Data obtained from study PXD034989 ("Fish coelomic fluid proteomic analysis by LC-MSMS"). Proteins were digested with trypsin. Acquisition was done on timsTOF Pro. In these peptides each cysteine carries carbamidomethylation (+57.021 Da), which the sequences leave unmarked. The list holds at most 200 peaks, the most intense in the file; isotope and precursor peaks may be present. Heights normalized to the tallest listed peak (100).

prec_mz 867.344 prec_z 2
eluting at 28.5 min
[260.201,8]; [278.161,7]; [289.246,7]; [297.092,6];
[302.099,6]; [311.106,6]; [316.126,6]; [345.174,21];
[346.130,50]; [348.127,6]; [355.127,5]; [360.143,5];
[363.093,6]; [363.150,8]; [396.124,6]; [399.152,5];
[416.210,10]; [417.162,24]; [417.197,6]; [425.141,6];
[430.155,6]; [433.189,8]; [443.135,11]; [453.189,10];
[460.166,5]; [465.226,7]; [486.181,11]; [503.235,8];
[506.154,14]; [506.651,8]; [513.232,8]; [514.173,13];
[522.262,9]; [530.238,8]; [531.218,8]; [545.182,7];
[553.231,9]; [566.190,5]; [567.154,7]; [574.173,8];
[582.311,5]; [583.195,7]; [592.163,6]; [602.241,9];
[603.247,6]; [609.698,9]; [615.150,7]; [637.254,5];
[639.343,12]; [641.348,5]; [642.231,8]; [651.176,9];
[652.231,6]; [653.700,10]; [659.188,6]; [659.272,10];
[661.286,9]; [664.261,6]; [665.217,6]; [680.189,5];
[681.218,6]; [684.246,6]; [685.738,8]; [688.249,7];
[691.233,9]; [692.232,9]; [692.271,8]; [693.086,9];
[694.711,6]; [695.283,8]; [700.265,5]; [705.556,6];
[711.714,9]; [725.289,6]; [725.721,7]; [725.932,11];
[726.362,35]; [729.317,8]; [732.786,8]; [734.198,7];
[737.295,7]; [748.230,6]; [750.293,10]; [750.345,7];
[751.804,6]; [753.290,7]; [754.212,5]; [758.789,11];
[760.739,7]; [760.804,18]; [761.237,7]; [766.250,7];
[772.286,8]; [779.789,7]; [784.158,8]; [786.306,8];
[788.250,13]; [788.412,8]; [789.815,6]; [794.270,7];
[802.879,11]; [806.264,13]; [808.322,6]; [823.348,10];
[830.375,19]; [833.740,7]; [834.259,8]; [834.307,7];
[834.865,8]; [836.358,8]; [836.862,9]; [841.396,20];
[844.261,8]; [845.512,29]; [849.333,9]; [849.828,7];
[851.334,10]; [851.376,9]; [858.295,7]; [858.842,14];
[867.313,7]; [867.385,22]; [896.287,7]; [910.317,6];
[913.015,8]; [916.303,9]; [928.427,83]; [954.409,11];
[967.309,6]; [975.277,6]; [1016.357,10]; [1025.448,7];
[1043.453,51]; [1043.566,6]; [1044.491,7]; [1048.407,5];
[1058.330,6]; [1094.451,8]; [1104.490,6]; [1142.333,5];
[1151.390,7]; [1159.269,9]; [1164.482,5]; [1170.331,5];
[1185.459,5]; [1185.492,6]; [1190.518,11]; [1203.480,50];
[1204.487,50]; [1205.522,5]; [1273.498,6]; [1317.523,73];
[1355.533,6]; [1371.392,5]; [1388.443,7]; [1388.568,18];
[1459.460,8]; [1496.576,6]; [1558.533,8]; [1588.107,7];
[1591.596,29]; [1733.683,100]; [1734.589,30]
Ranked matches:
1) TDEANCDSDSTDYLK - firm, 99%
Theoretical neutral mass: 1732.6734 Da | Explained intensity: 39% | Bond coverage: 9 of 14 | Measured neutral mass: 1732.673 Da | Order taken from the database: T1-E3, T11-Y13, L14-K15
Peak assignments: 260.201: y2, 639.343: y5, 726.362: y6, 841.396: y7, 928.427: y8, 1043.453: y9, 1203.480: y10, 602.241: y10++, 1317.523: y11, 659.272: y11++, 1388.568: y12, 346.130: b3, 417.162: b4, 691.233: b6, 806.264: b7, 1025.448: y9-H2O, 513.232: y9-H2O++, 1185.459: y10-H2O, 750.293: y13-H2O++, 808.322: y14-NH3++, 399.152: b4-H2O, 514.173: b5-NH3, 788.250: b7-H2O, 858.842: precursor-NH3++, 1733.683: precursor, 430.155: internal DEAN, 1204.487: y10 13C